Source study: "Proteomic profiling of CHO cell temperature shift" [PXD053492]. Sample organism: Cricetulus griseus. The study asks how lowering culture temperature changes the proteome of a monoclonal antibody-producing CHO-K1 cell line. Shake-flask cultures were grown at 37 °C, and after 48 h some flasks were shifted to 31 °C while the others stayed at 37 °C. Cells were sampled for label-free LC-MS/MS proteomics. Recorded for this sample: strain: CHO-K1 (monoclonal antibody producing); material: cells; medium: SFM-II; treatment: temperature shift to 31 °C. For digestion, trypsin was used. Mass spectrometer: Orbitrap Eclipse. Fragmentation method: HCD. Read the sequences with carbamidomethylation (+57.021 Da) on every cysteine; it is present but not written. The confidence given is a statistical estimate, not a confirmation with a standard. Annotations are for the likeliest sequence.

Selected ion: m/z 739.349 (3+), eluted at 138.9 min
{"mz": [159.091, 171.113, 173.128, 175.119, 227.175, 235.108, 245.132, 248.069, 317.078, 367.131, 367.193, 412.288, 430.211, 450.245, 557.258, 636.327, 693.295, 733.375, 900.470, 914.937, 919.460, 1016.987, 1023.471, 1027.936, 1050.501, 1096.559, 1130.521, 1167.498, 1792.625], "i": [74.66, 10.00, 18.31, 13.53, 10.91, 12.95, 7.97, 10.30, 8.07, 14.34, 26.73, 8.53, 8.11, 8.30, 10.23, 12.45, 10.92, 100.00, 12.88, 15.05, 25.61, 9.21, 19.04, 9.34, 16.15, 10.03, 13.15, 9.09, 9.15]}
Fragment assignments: y1 +R at 175.12, y3 +FQ at 450.25, y4 +W at 636.33, y5 +P at 733.38, y5(2+) at 367.19, y6 +W at 919.46, y7 +M at 1050.50, y16(2+) at 1023.47, b2 +IG at 171.11, internal LM at 245.13, W immonium at 159.09
Possible identities:
1. IGDAVSMTDYLMWPWFQR, 90%
Modified residues: none
Chemical formula: C103H146N24O27S2
Calculated mass: 2215.0231 Da
Explained intensity: 61%